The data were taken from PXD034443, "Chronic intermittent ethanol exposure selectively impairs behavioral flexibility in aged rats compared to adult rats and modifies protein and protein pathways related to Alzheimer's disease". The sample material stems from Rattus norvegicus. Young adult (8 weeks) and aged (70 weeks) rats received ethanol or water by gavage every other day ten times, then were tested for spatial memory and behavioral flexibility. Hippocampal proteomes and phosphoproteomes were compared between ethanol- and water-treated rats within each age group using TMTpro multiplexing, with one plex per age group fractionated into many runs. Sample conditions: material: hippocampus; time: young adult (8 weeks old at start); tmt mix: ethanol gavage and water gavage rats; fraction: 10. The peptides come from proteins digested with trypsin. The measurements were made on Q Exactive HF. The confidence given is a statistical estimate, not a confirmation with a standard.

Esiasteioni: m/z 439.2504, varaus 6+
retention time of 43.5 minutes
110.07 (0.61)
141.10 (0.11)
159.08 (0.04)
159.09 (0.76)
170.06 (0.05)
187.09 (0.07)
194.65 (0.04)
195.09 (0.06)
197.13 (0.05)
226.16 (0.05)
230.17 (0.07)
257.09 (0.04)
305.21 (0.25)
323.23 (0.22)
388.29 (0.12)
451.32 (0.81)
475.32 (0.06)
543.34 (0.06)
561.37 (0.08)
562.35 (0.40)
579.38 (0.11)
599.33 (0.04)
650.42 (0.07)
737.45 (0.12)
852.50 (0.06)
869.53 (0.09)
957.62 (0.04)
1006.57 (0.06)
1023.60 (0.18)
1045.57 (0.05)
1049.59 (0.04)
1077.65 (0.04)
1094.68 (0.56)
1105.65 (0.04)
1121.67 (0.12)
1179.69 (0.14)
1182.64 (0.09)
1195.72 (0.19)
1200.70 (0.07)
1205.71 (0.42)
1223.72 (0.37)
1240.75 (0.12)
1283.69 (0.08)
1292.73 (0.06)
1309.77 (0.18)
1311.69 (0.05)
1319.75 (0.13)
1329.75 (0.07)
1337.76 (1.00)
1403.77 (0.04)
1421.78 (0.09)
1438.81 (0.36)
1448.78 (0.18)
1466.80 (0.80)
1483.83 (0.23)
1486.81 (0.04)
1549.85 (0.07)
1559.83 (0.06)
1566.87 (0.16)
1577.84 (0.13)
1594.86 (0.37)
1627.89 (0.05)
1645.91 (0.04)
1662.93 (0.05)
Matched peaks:
451.32  y1
226.16  y1²⁺
579.38  y2
650.42  y3
737.45  y4
869.53  b5
1023.60  b7
1223.72  b9
1337.76  b10
1466.80  b11
1594.86  b12
561.37  y2-H2O
562.35  y2-NH3
852.50  b5-NH3
1006.57  b7-NH3
1105.65  b8-NH3
1205.71  b9-H2O
1319.75  b10-H2O
1448.78  b11-H2O
1577.84  b12-NH3
1195.72  a9
1309.77  a10
1438.81  a11
1566.87  a12
159.08  internal GT
110.07  imm(H)
159.09  imm(W)
305.21  whole tag
Peptide: [TMTpro]-HGTLRPGVTNEQLWSAQK[TMTpro] (confidence 99%)
Mods: a TMTpro tag on the N-terminus and a TMTpro tag on K18
Theoretical neutral mass: 2629.4586 Da
Matched intensity: 72%
Protein: Sideroflexin-5 (Sfxn5, Q8CFD0)
Species: Rattus norvegicus
Precursor neutral mass: 2629.459 Da